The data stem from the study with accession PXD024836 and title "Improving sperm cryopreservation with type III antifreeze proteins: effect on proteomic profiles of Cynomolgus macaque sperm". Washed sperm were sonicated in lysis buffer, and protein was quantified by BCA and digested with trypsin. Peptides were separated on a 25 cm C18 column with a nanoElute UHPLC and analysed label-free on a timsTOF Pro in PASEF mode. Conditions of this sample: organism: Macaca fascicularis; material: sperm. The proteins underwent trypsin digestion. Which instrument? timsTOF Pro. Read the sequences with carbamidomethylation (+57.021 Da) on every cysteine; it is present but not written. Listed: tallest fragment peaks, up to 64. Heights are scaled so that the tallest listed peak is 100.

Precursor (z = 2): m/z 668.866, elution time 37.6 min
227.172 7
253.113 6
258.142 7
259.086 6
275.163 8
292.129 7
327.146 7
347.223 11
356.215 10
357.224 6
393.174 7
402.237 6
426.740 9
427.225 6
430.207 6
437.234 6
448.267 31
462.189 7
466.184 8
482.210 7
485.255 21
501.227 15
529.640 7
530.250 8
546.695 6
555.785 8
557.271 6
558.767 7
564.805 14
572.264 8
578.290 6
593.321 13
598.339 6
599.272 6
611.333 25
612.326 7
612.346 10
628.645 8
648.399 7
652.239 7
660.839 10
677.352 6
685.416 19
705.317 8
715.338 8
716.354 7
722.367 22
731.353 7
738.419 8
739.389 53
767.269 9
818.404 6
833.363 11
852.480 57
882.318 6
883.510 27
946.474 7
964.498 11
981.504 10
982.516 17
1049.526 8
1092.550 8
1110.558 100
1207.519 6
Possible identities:
1. LIEEIQYTSIK (high, 99%)
Modified residues: none | Formula: C61H101N13O20 | Share of listed intensity explained: 52% | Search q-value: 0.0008 | Observed mass: 1335.717 Da | Stretches of unproven order: S9-K11
Peak labels: 227.172 b2, 347.223 y3, 356.215 b3, 393.174 internal QYT, 426.740 y7 2+, 448.267 y4, 485.255 b4, 555.785 y9 2+, 593.321 y5-H2O, 598.339 b5, 611.333 y5, 612.326 y10 2+, 722.367 y6-NH3, 739.389 y6, 852.480 y7, 964.498 y8-NH3, 981.504 y8, 1092.550 y9-H2O, 1110.558 y9